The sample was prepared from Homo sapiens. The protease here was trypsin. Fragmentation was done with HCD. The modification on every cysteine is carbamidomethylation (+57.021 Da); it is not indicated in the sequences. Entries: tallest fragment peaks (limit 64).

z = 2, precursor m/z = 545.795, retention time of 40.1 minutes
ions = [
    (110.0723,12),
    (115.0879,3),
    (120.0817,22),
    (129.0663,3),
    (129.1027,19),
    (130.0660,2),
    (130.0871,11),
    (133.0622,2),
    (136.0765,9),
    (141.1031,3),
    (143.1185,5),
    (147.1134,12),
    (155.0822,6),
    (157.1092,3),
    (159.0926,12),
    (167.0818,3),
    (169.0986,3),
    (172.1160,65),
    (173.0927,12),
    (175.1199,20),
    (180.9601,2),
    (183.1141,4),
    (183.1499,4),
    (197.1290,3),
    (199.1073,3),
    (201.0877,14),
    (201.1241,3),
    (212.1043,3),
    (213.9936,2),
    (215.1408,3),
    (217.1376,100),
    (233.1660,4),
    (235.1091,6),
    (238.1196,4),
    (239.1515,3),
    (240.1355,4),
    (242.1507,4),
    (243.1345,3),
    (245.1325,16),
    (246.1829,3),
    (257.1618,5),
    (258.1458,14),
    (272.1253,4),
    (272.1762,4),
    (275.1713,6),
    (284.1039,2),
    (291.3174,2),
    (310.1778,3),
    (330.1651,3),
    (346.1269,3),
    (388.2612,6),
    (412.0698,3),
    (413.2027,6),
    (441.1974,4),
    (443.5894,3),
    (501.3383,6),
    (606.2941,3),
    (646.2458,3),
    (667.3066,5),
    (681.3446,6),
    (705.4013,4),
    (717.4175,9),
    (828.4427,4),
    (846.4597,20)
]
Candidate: MIETDILQK [high]
Modifications: none
Formula: C47H83N11O16S
Monoisotopic mass: 1089.5740 Da
Cleavages seen: 6 of 8
Order not fixed by the main ion series: M1-I2, T4-D5
Ion assignments: 129.1027 y1-H2O | 130.0871 y1-NH3 | 147.1134 y1 | 217.1376 a2 | 245.1325 b2 | 257.1618 y2-H2O | 258.1458 y2-NH3 | 275.1713 y2 | 330.1651 int TDI | 346.1269 int ETD | 388.2612 y3 | 501.3383 y4 | 717.4175 y6 | 828.4427 y7-H2O | 846.4597 y7